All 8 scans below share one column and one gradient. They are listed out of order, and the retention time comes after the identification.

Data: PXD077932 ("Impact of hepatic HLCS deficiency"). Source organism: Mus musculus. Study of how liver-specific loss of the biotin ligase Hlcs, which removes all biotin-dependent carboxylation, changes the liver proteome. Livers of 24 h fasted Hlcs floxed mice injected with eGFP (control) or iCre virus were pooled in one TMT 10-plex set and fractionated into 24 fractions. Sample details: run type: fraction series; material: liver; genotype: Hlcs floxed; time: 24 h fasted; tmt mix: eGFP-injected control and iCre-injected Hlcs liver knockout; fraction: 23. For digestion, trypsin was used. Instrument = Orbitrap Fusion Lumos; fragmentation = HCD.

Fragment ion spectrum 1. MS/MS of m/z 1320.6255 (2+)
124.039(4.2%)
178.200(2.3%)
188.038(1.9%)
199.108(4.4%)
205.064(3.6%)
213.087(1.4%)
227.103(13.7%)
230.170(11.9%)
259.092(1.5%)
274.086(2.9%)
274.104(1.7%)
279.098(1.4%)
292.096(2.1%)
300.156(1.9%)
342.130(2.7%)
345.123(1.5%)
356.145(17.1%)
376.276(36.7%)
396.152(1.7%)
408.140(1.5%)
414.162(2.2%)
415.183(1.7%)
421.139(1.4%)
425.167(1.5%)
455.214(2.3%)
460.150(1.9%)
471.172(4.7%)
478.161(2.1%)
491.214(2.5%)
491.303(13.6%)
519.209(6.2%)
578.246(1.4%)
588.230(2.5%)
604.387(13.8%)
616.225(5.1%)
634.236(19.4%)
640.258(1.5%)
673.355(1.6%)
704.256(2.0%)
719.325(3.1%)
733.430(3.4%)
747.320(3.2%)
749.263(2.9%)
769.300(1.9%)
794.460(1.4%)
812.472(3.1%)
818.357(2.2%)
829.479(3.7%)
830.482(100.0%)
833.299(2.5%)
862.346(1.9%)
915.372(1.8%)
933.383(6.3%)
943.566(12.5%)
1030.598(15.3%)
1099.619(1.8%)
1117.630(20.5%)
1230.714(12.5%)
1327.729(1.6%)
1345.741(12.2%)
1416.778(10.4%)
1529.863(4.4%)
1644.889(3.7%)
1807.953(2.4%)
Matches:
#1 GM(+15.99)SADPEEYDLADLSSLPEIDK(+229.16), probability 0.99
Marked peaks:
y1 376.276
y2 491.303
y3 604.387
y4 733.430
y5 830.482
y6 943.566
y7 1030.598
y8 1117.630
y9 1230.714
y10 1345.741
y11 1416.778
y12 1529.863
y13 1644.889
y14 1807.953
b2 205.064
b3 292.096
b5 478.161
b7 704.256
b8 833.299
y5-H2O 812.472
y8-H2O 1099.619
y10-H2O 1327.729
b3-H2O 274.086
b4-H2O 345.123
b5-CH4SO 414.162
b5-H2O 460.150
b7-CH4SO 640.258
b8-CH4SO 769.300
int PE-CO 199.108
int DP 213.087
int PE 227.103
int EE 259.092
int SAD 274.104
int YD 279.098
int DLA 300.156
int DPE 342.130
int PEE 356.145
int EYD 408.140
int DLAD 415.183
int M(+15.99)SAD 421.139
int PEID 455.214
int DPEE 471.172
int PEEY 519.209
int PEEYD 634.236
int PEEYDL 747.320
whole tag 230.170
Eluted at 68.4 min

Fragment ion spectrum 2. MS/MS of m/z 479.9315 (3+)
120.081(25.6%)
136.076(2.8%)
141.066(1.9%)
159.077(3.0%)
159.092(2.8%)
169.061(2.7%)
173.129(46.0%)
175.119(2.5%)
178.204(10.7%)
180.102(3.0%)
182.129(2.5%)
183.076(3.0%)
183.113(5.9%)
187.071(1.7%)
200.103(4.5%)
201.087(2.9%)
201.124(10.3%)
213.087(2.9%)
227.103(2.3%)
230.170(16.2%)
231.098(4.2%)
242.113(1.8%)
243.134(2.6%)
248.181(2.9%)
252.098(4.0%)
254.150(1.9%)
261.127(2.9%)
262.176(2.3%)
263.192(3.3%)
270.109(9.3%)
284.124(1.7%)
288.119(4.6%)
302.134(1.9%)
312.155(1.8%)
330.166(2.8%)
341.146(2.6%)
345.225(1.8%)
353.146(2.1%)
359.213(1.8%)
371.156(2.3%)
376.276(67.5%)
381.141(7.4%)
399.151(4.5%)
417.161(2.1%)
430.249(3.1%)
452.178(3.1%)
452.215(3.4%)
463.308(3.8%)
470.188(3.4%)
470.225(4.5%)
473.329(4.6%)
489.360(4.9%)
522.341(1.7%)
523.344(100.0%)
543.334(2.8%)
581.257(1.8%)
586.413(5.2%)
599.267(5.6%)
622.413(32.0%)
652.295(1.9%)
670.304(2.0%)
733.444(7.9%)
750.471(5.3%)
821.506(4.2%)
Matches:
#1 SLEGTEAQVFK(+229.16), probability 0.99
Marked peaks:
y1 376.276
y2 523.344
y2++ 262.176
y3 622.413
y4 750.471
y5 821.506
b2 201.124
b3 330.166
y4-NH3 733.444
b2-H2O 183.113
b3-H2O 312.155
b5-H2O 470.225
b6-H2O 599.267
b7-H2O 670.304
a2 173.129
int GT-H2O 141.066
int GT 159.077
int EG-H2O 169.061
int EA-H2O 183.076
int EG 187.071
int AQ 200.103
int EA 201.087
int TE-H2O 213.087
int TE 231.098
int LE 243.134
int EGT-H2O 270.109
int TEA-H2O 284.124
int EGT 288.119
int TEA 302.134
int EGTE 417.161
imm(F) 120.081
whole tag 230.170
Eluted at 52.5 min

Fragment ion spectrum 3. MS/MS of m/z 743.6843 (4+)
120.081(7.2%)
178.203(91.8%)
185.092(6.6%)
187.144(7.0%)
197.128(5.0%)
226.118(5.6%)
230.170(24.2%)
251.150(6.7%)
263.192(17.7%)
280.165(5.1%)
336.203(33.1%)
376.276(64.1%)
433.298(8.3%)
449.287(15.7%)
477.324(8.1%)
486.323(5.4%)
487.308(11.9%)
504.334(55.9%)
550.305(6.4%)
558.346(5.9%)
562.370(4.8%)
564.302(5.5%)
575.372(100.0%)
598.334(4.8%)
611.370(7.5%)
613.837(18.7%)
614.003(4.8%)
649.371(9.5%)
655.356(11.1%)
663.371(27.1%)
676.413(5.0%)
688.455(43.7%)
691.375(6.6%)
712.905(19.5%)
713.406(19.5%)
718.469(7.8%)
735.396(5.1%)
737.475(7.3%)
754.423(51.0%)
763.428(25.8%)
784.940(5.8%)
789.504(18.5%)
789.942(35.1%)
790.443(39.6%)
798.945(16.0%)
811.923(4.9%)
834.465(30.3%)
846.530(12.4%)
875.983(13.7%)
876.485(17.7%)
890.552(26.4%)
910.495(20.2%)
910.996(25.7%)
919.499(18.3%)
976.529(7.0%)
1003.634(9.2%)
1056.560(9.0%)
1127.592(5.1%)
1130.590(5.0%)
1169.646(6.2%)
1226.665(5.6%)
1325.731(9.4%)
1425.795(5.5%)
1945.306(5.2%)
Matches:
#1 VVHLLNDQHLGVVTAATSLITTLAQK(+229.16), probability 0.99
Marked peaks:
y1 376.276
y2 504.334
y3 575.372
y4 688.455
y5 789.504
y6 890.552
y7 1003.634
b3 336.203
b4 449.287
b5 562.370
b6 676.413
b8 919.499
b9 1056.560
b10 1169.646
b11 1226.665
b11++ 613.837
b12 1325.731
b12++ 663.371
b13++ 712.905
b14++ 763.428
b15++ 798.945
b16++ 834.465
y2-H2O 486.323
y2-NH3 487.308
y3-NH3 558.346
b14-H2O++ 754.423
b15-H2O++ 789.942
b17-H2O++ 875.983
b19-NH3++ 976.529
int HL 251.150
whole tag 230.170
b13++ 13C 713.406
b15-H2O++ 13C 790.443
b17-H2O++ 13C 876.485
Eluted at 80.4 min

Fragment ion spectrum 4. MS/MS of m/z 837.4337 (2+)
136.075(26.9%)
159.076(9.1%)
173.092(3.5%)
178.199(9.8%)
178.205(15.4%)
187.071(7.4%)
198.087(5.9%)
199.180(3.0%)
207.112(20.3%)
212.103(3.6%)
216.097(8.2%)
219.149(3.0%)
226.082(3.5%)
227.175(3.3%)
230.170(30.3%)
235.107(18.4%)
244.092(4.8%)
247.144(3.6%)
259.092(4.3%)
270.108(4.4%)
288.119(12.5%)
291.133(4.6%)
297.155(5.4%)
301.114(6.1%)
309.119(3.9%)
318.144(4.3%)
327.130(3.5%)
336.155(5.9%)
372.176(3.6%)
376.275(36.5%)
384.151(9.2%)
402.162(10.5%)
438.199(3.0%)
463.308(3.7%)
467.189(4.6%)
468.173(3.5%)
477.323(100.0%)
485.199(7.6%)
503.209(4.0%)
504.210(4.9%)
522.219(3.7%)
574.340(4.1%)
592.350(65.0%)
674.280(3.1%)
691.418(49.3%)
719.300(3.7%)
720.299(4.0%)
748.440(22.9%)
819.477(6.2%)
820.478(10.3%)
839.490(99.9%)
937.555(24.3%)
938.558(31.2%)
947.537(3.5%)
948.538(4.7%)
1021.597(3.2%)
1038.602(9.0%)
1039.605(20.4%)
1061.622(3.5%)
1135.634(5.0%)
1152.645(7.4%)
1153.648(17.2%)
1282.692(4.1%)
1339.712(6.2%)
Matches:
#1 YATGENTVFVDTK(+229.16), probability 0.99
Marked peaks:
y1 376.275
y2 477.323
y3 592.350
y4 691.418
y6 937.555
y7 1038.602
y8 1152.645
b2 235.107
b3 336.155
b5 522.219
y3-H2O 574.340
y5-H2O 820.478
b3-H2O 318.144
b5-H2O 504.210
b7-H2O 719.300
a2 207.112
int TG 159.076
int AT 173.092
int GE 187.071
int NT-H2O 198.087
int NT 216.097
int VF-CO 219.149
int EN-H2O 226.082
int EN 244.092
int VF 247.144
int TGE-H2O 270.108
int TGE 288.119
int GEN 301.114
int TGEN 402.162
imm(Y) 136.075
whole tag 230.170
Eluted at 49.7 min

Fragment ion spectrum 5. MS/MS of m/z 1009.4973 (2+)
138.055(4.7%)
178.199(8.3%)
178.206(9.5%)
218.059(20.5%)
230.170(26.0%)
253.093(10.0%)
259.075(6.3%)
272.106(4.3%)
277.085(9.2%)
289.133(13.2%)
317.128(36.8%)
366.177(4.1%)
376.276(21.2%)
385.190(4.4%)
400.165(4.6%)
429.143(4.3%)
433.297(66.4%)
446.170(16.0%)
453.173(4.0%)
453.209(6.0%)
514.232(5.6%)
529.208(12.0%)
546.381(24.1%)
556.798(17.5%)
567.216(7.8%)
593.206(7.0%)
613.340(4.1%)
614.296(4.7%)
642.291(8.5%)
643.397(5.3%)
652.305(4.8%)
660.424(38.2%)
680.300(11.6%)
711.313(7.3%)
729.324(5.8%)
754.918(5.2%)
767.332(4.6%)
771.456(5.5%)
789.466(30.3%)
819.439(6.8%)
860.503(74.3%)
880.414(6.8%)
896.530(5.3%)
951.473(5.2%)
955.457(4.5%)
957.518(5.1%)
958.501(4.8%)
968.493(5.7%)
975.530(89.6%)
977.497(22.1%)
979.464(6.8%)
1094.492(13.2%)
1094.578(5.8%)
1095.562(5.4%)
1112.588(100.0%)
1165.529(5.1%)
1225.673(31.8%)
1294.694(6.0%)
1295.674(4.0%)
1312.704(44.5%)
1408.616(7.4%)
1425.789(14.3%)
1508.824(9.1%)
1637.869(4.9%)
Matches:
#1 C(+57.02)GVEM(+15.99)LSLHDAENIGK(+229.16), probability 0.99
Marked peaks:
y1 376.276
y2 433.297
y3 546.381
y4 660.424
y5 789.466
y6 860.503
y7 975.530
y8 1112.588
y8++ 556.798
y9 1225.673
y9++ 613.340
y10 1312.704
y11 1425.789
b2 218.059
b3 317.128
b4 446.170
b5 593.206
y4-NH3 643.397
y5-H2O 771.456
y7-H2O 957.518
y7-NH3 958.501
y8-H2O 1094.578
y8-NH3 1095.562
y10-H2O 1294.694
y10-NH3 1295.674
y12-CH4SO 1508.824
y13-CH4SO 1637.869
b5-CH4SO 529.208
b6-CH4SO 642.291
b7-CH4SO 729.324
b9-CH4SO 979.464
b10-CH4SO 1094.492
b11-CH4SO 1165.529
b13-CH4SO 1408.616
a3 289.133
prec-CH4SO++ 977.497
int HD 253.093
int EM(+15.99)-H2O 259.075
int EM(+15.99) 277.085
int LHD 366.177
int HDAE 453.173
int SLHD 453.209
whole tag 230.170
Eluted at 54.5 min

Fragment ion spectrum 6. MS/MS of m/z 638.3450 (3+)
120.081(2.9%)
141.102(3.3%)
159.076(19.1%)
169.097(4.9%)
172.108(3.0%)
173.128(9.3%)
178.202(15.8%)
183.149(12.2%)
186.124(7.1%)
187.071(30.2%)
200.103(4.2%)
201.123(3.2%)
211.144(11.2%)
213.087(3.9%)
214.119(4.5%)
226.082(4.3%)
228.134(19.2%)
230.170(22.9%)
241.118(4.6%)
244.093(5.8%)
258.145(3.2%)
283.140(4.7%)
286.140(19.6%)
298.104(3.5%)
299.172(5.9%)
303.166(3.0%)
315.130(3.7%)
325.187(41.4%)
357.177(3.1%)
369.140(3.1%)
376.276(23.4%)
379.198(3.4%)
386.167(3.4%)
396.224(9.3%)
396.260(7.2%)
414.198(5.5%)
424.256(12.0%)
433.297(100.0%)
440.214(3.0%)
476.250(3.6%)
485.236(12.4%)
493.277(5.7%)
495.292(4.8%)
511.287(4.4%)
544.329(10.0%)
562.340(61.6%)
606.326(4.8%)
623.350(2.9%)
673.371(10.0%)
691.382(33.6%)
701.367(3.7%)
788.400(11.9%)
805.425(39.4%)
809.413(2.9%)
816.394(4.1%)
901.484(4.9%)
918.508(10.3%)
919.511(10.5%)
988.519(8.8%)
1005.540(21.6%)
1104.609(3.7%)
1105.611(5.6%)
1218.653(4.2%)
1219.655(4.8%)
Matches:
#1 DAVQAPLNVSLNEEGK(+229.16), probability 0.99
Marked peaks:
y1 376.276
y2 433.297
y3 562.340
y4 691.382
y5 805.425
y6 918.508
y7 1005.540
y8 1104.609
y9 1218.653
b2 187.071
b3 286.140
b4 414.198
b5 485.236
b8 809.413
y3-H2O 544.329
y4-H2O 673.371
y5-NH3 788.400
y6-NH3 901.484
y7-NH3 988.519
a2 159.076
a3 258.145
int AP-CO 141.102
int AP 169.097
int QA-CO 172.108
int SL-CO 173.128
int PL-CO 183.149
int NV-CO 186.124
int QA 200.103
int SL 201.123
int PL 211.144
int NV 214.119
int NE-H2O 226.082
int VQ 228.134
int NE 244.093
int AVQ 299.172
int PLN 325.187
int LNE 357.177
int VQAP 396.224
int PLNV 424.256
int PLNVS 511.287
whole tag 230.170
y6 13C 919.511
y9 13C 1219.655
Eluted at 56.6 min

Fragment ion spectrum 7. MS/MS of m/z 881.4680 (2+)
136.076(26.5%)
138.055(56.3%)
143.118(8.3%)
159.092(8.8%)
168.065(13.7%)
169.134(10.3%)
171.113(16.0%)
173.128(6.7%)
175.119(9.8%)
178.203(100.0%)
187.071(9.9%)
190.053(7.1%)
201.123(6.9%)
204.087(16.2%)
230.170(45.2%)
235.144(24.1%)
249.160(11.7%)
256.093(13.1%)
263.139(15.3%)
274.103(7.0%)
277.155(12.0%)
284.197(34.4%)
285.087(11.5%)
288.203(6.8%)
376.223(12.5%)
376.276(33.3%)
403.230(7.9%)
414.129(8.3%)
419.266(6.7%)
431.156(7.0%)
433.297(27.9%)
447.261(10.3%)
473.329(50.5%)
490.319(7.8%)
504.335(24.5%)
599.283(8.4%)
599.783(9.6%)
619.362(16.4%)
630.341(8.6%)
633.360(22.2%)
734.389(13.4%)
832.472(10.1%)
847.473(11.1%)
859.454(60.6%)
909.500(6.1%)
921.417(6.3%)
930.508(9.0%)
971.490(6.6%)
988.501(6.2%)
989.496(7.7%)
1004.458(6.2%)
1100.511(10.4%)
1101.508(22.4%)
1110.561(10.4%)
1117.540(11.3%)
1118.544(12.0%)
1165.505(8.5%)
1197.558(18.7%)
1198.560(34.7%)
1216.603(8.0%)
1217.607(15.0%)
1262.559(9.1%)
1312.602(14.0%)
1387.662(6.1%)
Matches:
#1 AVLYVVEEPEC(+57.02)PK(+229.16), probability 0.99
Marked peaks:
y1 376.276
y2 473.329
y3 633.360
y5 859.454
y6 988.501
y7 1117.540
y8 1216.603
b2 171.113
b3 284.197
b4 447.261
y7-NH3 1100.511
a2 143.118
a4 419.266
int VLY 376.223
imm(Y) 136.076
whole tag 230.170
y6 13C 989.496
y7 13C 1118.544
Eluted at 55.7 min

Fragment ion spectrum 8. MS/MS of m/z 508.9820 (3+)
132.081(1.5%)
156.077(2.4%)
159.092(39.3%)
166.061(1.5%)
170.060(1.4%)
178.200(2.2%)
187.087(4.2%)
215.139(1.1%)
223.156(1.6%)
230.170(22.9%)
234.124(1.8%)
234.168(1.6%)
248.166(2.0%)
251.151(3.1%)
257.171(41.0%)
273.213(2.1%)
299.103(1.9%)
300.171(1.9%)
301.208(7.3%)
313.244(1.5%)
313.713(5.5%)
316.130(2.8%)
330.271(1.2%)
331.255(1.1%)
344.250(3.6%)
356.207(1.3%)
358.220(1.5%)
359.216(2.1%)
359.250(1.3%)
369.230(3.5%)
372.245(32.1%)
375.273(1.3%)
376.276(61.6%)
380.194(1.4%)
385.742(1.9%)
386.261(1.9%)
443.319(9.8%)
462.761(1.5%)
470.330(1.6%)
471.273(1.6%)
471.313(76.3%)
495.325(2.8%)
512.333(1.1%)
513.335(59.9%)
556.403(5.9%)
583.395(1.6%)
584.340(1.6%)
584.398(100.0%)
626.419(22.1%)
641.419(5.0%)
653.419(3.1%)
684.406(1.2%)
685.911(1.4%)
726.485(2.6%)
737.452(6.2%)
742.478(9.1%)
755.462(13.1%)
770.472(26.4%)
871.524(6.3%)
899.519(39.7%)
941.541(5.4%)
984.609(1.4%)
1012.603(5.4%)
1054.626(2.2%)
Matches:
#1 (+229.16)-AAVLWELHK(+229.16), probability 0.99
Marked peaks:
y1 376.276
y2 513.335
y2++ 257.171
y3 626.419
y3++ 313.713
y4 755.462
y5 941.541
y5++ 471.273
y6 1054.626
b1 301.208
b2 372.245
b3 471.313
b4 584.398
b5 770.472
b6 899.519
b7 1012.603
y1-NH3 359.250
y2-H2O 495.325
y4-H2O 737.452
y4-H2O++ 369.230
y5-NH3++ 462.761
a1 273.213
a2 344.250
a3 443.319
a4 556.403
a5 742.478
a6 871.524
a7 984.609
int LH-CO 223.156
int LH 251.151
int LW 300.171
int WE 316.130
int ELH 380.194
imm(W) 159.092
whole tag 230.170
Eluted at 62.0 min